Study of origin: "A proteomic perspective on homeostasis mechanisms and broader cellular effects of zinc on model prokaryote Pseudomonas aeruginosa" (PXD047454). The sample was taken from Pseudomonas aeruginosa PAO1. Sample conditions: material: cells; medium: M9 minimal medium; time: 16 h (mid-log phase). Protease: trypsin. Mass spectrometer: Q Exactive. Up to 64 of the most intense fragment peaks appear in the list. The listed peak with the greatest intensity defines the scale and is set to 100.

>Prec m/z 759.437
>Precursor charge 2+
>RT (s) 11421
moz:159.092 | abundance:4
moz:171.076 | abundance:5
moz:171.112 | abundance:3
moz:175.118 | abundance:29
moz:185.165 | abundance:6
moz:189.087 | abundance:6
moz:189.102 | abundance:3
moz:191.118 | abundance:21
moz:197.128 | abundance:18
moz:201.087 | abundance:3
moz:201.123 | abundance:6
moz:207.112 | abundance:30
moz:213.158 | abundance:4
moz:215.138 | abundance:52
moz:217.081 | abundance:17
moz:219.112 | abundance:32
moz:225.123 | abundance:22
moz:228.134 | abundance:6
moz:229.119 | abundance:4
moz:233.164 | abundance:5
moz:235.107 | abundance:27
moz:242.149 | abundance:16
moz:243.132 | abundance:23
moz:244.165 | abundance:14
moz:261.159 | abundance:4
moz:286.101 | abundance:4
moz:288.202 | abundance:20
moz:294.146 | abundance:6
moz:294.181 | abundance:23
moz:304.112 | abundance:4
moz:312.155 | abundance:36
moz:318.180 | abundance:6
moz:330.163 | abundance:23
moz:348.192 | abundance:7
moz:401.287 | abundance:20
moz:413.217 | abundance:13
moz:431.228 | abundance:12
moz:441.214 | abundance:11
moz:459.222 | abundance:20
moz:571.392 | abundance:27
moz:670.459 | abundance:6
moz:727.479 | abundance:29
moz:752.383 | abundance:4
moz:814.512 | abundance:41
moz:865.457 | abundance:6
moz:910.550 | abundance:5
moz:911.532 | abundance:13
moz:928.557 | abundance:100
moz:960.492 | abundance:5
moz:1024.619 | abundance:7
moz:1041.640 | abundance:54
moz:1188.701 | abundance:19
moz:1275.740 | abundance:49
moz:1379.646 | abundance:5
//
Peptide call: ELSFLNSGVGILLR [very strong, 99%]
Formula: C69H116N18O20 | Theoretical neutral mass: 1516.8613 Da | Intensity explained: 73% | Backbone bonds with an ion: 11 of 13 | Source protein: DNA gyrase subunit B (gyrB, Q9I7C2) | Taxon: Pseudomonas aeruginosa | Measured neutral mass: 1516.859 Da | Order not shown by the fragments: E1-L2, G10-I11
Assigned peaks:
- 928.557: y9
- 1041.640: y10
- 215.138: a2
- 1275.740: y12
- 814.512: y8
- 312.155: b3-H2O
- 207.112: internal SF-CO
- 175.118: y1
- 727.479: y7
- 571.392: y5
- 235.107: internal SF
- 243.132: b2
- 330.163: b3
- 225.123: b2-H2O
- 401.287: y3
- 459.222: b4-H2O
- 288.202: y2
- 1188.701: y11
- 911.532: y9-NH3
- 1024.619: y10-NH3
- 348.192: internal LSF
- 670.459: y6
- 201.123: internal LS
- 228.134: internal LN
- 233.164: internal FL-CO
- 910.550: y9-H2O
- 261.159: internal FL
- 171.112: internal GI